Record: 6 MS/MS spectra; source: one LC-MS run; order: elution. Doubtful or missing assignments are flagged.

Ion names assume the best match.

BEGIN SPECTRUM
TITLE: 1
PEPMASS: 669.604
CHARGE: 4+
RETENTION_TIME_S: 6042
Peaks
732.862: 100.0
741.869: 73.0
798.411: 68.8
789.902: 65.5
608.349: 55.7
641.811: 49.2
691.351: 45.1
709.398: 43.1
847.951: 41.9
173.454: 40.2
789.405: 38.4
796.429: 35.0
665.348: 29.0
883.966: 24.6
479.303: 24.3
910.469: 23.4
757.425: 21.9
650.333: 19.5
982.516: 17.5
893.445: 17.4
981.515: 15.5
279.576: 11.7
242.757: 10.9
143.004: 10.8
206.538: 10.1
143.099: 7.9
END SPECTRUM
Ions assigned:
y4	479.303
y5	608.349
b10²⁺	641.811
parent-NH3⁴⁺	665.348
b11²⁺	691.351
y6	709.398
b12-H2O²⁺	732.862
b12²⁺	741.869
b6	757.425
b13-H2O²⁺	789.405
b13-NH3²⁺	789.902
y7	796.429
b13²⁺	798.411
b14²⁺	847.951
y8-NH3	893.445
y8	910.469
y9	981.515
y9+i	982.516
Candidate sequences:
  VR[Label:13C(6)15N(4)]YTQVWSHDVTIVANSTEASR[Label:13C(6)15N(4)]K[Label:13C(6)15N(2)]	almost certain, 99%
Molecular formula: C97[13C]18H183N25[15N]10O37 | Monoisotopic mass: 2674.3821 Da | Matched intensity: 85%

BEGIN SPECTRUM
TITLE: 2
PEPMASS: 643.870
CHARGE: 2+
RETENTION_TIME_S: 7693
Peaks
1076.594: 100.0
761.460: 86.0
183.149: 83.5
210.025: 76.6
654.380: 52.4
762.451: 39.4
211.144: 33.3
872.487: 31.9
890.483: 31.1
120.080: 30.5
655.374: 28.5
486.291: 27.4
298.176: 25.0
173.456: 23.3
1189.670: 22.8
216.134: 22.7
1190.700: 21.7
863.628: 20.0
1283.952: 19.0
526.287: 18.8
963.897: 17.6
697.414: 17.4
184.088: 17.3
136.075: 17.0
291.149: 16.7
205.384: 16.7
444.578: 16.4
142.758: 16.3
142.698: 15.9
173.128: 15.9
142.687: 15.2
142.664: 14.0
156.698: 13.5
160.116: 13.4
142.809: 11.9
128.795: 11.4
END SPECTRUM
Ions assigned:
immonium Y	136.075
a2	183.149
b2	211.144
b3	298.176
b5	526.287
y7	761.460
y8-H2O	872.487
y8	890.483
y10	1076.594
y11	1189.670
Candidate sequences:
  PLSVEPALGIYK	more likely than not, 80%

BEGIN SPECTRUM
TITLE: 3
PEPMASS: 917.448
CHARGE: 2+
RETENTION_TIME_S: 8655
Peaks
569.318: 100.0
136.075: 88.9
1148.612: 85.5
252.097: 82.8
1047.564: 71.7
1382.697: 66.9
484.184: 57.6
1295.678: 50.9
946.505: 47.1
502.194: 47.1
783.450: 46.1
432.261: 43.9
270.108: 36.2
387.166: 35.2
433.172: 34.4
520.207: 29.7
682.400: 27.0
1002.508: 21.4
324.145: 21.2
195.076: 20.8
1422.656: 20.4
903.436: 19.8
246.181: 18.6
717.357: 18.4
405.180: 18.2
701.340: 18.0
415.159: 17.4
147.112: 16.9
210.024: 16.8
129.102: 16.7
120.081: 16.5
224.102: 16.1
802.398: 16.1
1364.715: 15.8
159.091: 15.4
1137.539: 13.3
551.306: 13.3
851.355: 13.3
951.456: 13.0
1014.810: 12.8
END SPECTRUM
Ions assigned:
immonium F	120.081
y1-H2O	129.102
immonium Y	136.075
y1	147.112
immonium W	159.091
y2	246.181
y3	432.261
y4-H2O	551.306
y4	569.318
y5	682.400
y6	783.450
y7	946.505
Candidate sequences:
  TSGYTFTEYTIHWVK at M+1	almost certain, 98%
Molecular formula: C87H121N19O25 | Monoisotopic mass: 1831.8781 Da | Matched intensity: 34%

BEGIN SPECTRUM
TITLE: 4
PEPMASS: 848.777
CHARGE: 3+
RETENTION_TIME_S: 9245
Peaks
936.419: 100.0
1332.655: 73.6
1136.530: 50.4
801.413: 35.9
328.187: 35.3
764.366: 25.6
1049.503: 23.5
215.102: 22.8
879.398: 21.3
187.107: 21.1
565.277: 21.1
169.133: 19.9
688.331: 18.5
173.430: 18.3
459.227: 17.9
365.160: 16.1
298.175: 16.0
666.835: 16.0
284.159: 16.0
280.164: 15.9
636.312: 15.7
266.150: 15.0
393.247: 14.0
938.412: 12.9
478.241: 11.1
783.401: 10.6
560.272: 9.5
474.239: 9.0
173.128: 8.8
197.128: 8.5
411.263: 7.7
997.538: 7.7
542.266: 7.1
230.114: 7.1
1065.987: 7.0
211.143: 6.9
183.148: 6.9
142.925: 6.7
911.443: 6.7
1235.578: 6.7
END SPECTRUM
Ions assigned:
int SPL-H2O	280.164
int SPL	298.175
y3	365.160
y4	478.241
y5	565.277
y6	636.312
y7	764.366
y8	879.398
y9	936.419
y10	1049.503
Candidate sequences:
  GVLM[Oxidation]TQSPLSLPVRLGDQASISCR	highly likely, 85%
Molecular formula: C107H186N32O35S2 | Monoisotopic mass: 2543.3200 Da | Matched intensity: 35%

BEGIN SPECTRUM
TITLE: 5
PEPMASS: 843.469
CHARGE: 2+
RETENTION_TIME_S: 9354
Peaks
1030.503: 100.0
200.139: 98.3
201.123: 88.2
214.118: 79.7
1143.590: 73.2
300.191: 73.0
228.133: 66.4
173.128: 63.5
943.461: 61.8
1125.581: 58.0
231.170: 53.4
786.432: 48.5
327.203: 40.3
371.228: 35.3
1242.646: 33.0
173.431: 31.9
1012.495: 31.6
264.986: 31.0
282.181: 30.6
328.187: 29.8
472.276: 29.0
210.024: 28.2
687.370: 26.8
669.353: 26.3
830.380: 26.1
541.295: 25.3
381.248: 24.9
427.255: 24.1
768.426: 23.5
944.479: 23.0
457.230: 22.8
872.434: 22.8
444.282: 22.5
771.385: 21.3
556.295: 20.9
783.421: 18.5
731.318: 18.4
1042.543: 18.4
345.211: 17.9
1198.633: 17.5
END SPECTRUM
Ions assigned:
a2	173.128
int QV-CO	200.139
b2	201.123
int VN	214.118
int QV	228.133
y2	231.170
b3-H2O	282.181
b3	300.191
y3-H2O	327.203
y3-NH3	328.187
y3	345.211
b4	371.228
y4-NH3	427.255
y4	444.282
int VEDL	457.230
b5	472.276
b6-H2O	541.295
b7-H2O	669.353
b7	687.370
b8-H2O	768.426
b8	786.432
b10-H2O	1012.495
b10	1030.503
b11-H2O	1125.581
b11	1143.590
b12	1242.646
Candidate sequences:
  SLVATSQVEDLVVNLV	almost certain, 99%
Molecular formula: C74H128N18O26 | Monoisotopic mass: 1684.9247 Da | Matched intensity: 77%

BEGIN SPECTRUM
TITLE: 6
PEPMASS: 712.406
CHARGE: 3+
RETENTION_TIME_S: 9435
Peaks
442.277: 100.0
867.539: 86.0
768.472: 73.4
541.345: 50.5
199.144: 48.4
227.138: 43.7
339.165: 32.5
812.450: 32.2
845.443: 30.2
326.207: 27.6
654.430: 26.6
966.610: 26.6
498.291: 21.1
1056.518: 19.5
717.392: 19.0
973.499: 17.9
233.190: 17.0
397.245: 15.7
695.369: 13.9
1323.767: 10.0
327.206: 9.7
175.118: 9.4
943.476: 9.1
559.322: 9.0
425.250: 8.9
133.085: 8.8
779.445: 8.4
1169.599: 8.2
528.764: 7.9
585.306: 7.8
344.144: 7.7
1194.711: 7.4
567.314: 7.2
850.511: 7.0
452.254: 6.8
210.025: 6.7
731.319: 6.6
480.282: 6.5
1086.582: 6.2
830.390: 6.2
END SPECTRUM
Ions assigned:
y1	175.118
a2	199.144
b2	227.138
b3	326.207
int VED	344.144
b4	397.245
y4-NH3	425.250
y4	442.277
b5-H2O	480.282
b5	498.291
y5	541.345
b6-H2O	567.314
y6	654.430
b7-H2O	695.369
y7	768.472
b8	812.450
y8-NH3	850.511
y8	867.539
y9	966.610
b10	1056.518
b11	1169.599
y11	1194.711
y12	1323.767
Candidate sequences:
  [Delta:H(2)C(2)]-SLVATSQVEDLVVNLVPLGR	more likely than not, 75%

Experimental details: Digestion protease: trypsin. Acquired on Orbitrap Fusion with HCD.